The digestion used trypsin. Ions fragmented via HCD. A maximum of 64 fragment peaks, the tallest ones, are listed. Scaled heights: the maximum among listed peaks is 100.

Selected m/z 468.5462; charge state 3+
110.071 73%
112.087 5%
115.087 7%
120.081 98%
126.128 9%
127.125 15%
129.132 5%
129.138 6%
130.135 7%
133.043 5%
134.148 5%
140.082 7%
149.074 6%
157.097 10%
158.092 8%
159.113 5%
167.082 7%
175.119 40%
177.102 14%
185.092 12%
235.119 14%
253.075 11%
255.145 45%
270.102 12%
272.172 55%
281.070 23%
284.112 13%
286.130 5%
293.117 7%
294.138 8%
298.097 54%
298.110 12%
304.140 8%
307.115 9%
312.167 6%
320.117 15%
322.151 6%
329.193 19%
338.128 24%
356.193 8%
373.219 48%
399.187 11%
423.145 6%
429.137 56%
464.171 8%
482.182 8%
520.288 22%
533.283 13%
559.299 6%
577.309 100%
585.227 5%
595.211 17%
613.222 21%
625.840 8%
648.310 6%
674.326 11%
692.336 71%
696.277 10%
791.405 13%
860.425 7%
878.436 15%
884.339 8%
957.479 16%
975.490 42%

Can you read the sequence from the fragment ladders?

Precursor neutral mass is 1402.617 Da (m/z 468.5462, charge state 3+).

Starting from water plus a proton (19.018), the y series reads from the C-terminus:
y1 175.119: +156.101 = R
y2 272.172: +97.053 = P
y3 373.219: +101.047 = T
y4 520.288: +147.069 = F
y5 577.309: +57.021 = G
y6 692.336: +115.027 = D
y7 791.405: +99.069 = V
y8 878.436: +87.031 = S
y9 975.490: +97.054 = P
Spacing between the final y ion and MH+: 428.13 = a gap, not read here

b-ion ladder, read starting at the N-terminus, from a single proton (1.007):
b 429.137: +428.130 = a gap, not read here
b 613.222: +184.085 = a gap (could be P + S, in either order)
b 884.339: +271.117 = a gap (could be D + R, in either order)

What the steps support is [428.130]PSVDGFTPR; they leave the rest open.

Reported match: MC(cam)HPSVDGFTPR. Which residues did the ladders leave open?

The gap of 428.130 is MC(cam)H, calculated 428.130.
The peptide's calculated mass is 1402.612 Da.

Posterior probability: 99%
Peak identities: imm(H) = 110.071 | imm(R-NH3) = 112.087 | imm(F) = 120.081 | imm(C(cam)) = 133.043 | internal PS-CO = 157.097 | y1-NH3 = 158.092 | internal PS-H2O = 167.082 | y1 = 175.119 | internal PS = 185.092 | internal HP = 235.119 | y2-NH3 = 255.145 | internal C(cam)H-CO = 270.102 | y2 = 272.172 | internal C(cam)H = 298.097 | b5-H2O++ = 298.110 | internal HPS-H2O = 304.140 | b5++ = 307.115 | internal HPS = 322.151 | y3-NH3 = 356.193 | y3 = 373.219 | internal PSVD = 399.187 | b3 = 429.137 | internal C(cam)HPS = 482.182 | y4 = 520.288 | y5-H2O = 559.299 | y5 = 577.309 | a5 = 585.227 | b5-H2O = 595.211 | b5 = 613.222 | y6-H2O = 674.326 | y6 = 692.336 | y7 = 791.405 | y8-H2O = 860.425 | y8 = 878.436 | b8 = 884.339 | y9-H2O = 957.479 | y9 = 975.490